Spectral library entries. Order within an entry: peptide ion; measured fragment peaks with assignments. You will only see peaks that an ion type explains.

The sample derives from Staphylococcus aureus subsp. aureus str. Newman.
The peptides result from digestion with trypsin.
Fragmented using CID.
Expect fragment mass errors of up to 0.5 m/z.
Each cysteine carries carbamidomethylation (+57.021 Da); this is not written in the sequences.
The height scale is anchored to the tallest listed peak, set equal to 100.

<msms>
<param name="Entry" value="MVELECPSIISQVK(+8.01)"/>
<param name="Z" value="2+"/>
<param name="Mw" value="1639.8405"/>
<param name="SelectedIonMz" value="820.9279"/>
<x>360.2 469.3 473.3 582.3 584.4 602.3 705.8 744.3 745.3 755.4 762.3 879.6 1031.6 1039.6 1041.5 1059.6 1168.7 1172.6 1281.8 1410.7 1486.7</x>
<h>9 26 8 22 4 16 15 8 5 6 28 100 5 84 5 11 41 21 23 12 7</h>
<annotation>"b3" "y4" "b4" "y5" "b5-H2O" "b5" "y12^2+" "b6-H2O" "b6-H2O 13C" "y13^2+" "b6" "y8" "a9" "y9" "b9-H2O" "b9" "y10" "b10" "y11" "y12" "b13"</annotation>
</msms>
Estimated confidence: near certain

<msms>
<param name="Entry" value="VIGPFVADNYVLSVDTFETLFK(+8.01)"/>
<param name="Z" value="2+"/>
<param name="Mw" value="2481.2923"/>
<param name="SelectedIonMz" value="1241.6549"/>
<x>785.6 893.7 913.7 1008.7 1059.7 1076.6 1107.2 1107.8 1136.0 1157.8 1158.7 1175.7 1176.7 1194.8 1195.8 1288.8 1290.8 1307.9 1308.9 1407.0 1408.0 1570.0 1683.9 1799.2 1800.1 1870.1 1871.1</x>
<h>12 22 21 70 14 14 17 29 59 17 21 33 14 100 34 19 12 63 47 74 24 21 13 28 24 48 25</h>
<annotation>"y13^2+" "y7" "b9" "y8" "b10-NH3" "b10" "y19^2+" "y9" "y20^2+" "b11-H2O" "b11-NH3" "b11" "b11 13C" "y10" "y10 13C" "b12" "y11-NH3" "y11" "y11 13C" "y12" "y12 13C" "y13" "y14" "y15" "y15 13C" "y16" "y16 13C"</annotation>
</msms>
Estimated confidence: near certain

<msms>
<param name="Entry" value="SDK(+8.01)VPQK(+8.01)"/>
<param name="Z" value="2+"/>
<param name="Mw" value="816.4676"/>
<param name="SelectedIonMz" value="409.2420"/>
<x>155.1 175.0 185.1 203.0 266.2 308.1 321.1 339.2 362.2 363.2 380.2 381.4 400.3 420.2 438.3 439.3 479.3 480.5 535.2 615.4 616.3 663.4 664.4</x>
<h>10 16 12 11 4 77 13 13 4 10 100 8 100 17 58 6 48 6 6 31 6 23 4</h>
<annotation>"y1" "a2" "b2-H2O" "b2" "y2-NH3" "y5^2+" "b3-H2O" "b3" "y3-H2O" "y3-NH3" "y3" "y3 13C" "precursor-H2O^2+" "b4-H2O" "b4" "b4 13C" "y4" "y4 13C" "b5" "y5" "y5 13C" "b6" "b6 13C"</annotation>
</msms>
Estimated confidence: near certain

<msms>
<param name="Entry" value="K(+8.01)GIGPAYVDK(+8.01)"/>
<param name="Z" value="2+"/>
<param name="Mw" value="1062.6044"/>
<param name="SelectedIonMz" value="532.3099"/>
<x>252.2 270.1 289.2 307.2 364.2 369.2 504.3 523.2 677.5 695.5 700.3 757.4 776.6 777.5 794.5 870.5 891.5 909.5 927.6 928.6</x>
<h>5 15 7 3 5 9 3 100 3 10 17 39 5 5 23 14 4 37 72 5</h>
<annotation>"y2-H2O" "y2" "b3-H2O" "b3" "b4" "y3" "a6" "precursor-H2O^2+" "b7-H2O" "b7" "y6" "y7" "b8-H2O" "b8-NH3" "b8" "y8" "b9-H2O" "b9" "y9" "y9 13C"</annotation>
</msms>
Estimated confidence: near certain

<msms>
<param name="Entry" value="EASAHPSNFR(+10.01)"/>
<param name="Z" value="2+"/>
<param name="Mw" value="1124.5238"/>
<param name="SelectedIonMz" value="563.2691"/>
<x>463.2 478.2 479.2 496.3 497.3 533.5 554.2 630.4 631.4 767.5</x>
<h>8 9 2 12 3 3 100 48 3 11</h>
<annotation>"y8^2+" "b5-H2O" "b5-H2O 13C" "b5" "b5 13C" "y4" "precursor-H2O^2+" "y5" "y5 13C" "y6"</annotation>
</msms>
Estimated confidence: near certain